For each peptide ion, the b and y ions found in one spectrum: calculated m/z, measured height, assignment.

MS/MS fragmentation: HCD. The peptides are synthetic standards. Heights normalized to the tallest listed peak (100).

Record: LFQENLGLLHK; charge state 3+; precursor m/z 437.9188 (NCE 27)
```text
147.11   16 [y(1)]
199.13   1 [y(3)^2+]
255.67   2 [y(4)^2+]
261.16   24 [b(2)]
284.17   34 [y(2)]
340.73   7 [y(6)^2+]
389.22   10 [b(3)]
397.26   25 [y(3)]
397.75   5 [y(7)^2+]
462.27   9 [y(8)^2+]
510.34   17 [y(4)]
526.30   42 [y(9)^2+]
567.36   100 [y(5)]
583.32   5 [b(10)^2+]
599.83   75 [y(10)^2+]
632.30   22 [b(5)]
680.45   17 [y(6)]
794.49   23 [y(7)]
802.41   2 [b(7)]
915.49   1 [b(8)]
923.53   34 [y(8)]
1051.59   1 [y(9)]
```

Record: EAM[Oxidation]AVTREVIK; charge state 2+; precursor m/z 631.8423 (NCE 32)
```text
147.11   100 [y(1)]
201.09   20 [b(2)]
260.20   60 [y(2)]
348.12   22 [b(3)]
359.27   12 [y(3)]
419.16   11 [b(4)]
422.77   2 [y(7)^2+]
452.71   16 [b(8)^2+]
458.28   12 [y(8)^2+]
488.31   3 [y(4)]
502.25   6 [b(9)^2+]
518.23   4 [b(5)]
531.80   39 [y(9)^2+]
567.32   41 [y(10)^2+]
619.28   1 [b(6)]
644.41   11 [y(5)]
745.46   57 [y(6)]
775.38   4 [b(7)]
844.53   36 [y(7)]
904.42   22 [b(8)]
915.56   52 [y(8)]
1003.49   49 [b(9)]
1062.60   9 [y(9)]
1116.57   35 [b(10)]
```

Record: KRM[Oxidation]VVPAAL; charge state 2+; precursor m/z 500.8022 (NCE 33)
```text
132.10   43 [y(1)]
203.14   43 [y(2)]
266.16   2 [b(4)^2+]
274.18   4 [y(3)]
285.20   2 [b(2)]
315.69   20 [b(5)^2+]
364.22   16 [b(6)^2+]
371.23   52 [y(4)]
399.74   51 [b(7)^2+]
432.24   1 [b(3)]
435.25   48 [b(8)^2+]
470.30   2 [y(5)]
531.31   10 [b(4)]
630.38   100 [b(5)]
727.43   3 [b(6)]
798.47   41 [b(7)]
869.50   31 [b(8)]
```

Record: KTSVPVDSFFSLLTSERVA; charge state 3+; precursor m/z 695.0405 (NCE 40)
```text
159.09   1 [b(3)^2+]
173.12   1 [y(3)^2+]
189.12   4 [y(2)]
230.15   3 [b(2)]
257.16   2 [b(5)^2+]
317.18   1 [b(3)]
345.22   18 [y(3)]
407.72   3 [b(8)^2+]
416.25   23 [b(4)]
474.27   8 [y(4)]
481.25   1 [b(9)^2+]
513.30   3 [b(5)]
561.30   48 [y(5)]
612.37   5 [b(6)]
662.35   100 [y(6)]
727.40   10 [b(7)]
775.43   58 [y(7)]
814.43   14 [b(8)]
888.51   13 [y(8)]
961.50   13 [b(9)]
975.55   19 [y(9)]
1108.57   2 [b(10)]
1122.62   5 [y(10)]
1195.60   5 [b(11)]
1308.68   2 [b(12)]
```

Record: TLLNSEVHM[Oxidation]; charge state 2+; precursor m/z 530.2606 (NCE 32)
```text
166.05   9 [y(1)]
215.14   100 [b(2)]
303.11   61 [y(2)]
309.63   1 [y(5)^2+]
328.22   7 [b(3)]
366.65   1 [y(6)^2+]
402.18   21 [y(3)]
423.19   4 [y(7)^2+]
442.27   2 [b(4)]
479.74   1 [y(8)^2+]
529.30   1 [b(5)]
531.22   8 [y(4)]
618.26   35 [y(5)]
732.30   73 [y(6)]
845.38   96 [y(7)]
894.47   1 [b(8)]
958.47   3 [y(8)]
```